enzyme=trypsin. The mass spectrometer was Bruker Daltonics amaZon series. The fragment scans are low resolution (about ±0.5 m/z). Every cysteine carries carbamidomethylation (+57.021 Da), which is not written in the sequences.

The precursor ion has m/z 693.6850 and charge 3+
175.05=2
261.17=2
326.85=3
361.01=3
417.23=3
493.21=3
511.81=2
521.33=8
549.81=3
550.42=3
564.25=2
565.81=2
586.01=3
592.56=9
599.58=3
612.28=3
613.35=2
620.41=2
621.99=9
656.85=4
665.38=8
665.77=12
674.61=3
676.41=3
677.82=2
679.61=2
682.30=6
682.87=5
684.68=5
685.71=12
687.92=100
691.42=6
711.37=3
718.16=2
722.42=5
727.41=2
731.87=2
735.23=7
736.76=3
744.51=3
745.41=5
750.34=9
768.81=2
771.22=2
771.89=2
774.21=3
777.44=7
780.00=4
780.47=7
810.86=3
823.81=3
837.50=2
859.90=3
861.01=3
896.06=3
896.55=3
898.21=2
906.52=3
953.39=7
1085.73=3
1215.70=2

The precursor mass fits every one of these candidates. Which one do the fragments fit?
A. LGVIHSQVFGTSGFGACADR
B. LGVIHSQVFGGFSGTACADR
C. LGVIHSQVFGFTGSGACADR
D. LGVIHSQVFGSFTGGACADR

(B)

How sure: 99%
Explained peaks: 175.05 [y1], 549.81 [y11++], 592.56 [y5], 621.99 [b12++], 665.77 [b13++], 685.71 [b14-NH3++], 687.92 [prec-H2O+++], 744.51 [b15++], 750.34 [y7], 780.00 [b16++], 837.50 [y8]